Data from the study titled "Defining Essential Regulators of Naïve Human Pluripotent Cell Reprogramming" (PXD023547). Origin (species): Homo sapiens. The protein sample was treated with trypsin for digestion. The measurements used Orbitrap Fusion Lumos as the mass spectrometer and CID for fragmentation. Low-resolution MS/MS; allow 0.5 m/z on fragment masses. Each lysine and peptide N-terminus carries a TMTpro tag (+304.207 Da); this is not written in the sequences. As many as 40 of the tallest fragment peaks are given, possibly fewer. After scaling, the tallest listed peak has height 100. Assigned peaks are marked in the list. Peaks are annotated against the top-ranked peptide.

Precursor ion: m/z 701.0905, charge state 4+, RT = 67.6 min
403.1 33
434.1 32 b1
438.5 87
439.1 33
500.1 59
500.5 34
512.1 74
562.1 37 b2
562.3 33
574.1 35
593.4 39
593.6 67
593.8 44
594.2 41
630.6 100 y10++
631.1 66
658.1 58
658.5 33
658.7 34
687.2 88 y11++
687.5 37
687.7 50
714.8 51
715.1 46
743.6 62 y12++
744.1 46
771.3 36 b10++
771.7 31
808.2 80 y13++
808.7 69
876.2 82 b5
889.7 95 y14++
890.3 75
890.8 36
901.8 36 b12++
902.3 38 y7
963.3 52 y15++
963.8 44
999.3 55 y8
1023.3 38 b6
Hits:
1. EQQN(deam)AFYEILNM(ox)PNLNEEQR: medium
2. EQQ(deam)NAFYEILNM(ox)PNLNEEQR: very low
3. EQ(deam)QNAFYEILNM(ox)PNLNEEQR: very low
Source protein: Immunoglobulin G-binding protein A (spa, P38507)
Neutral mass: 2800.333 Da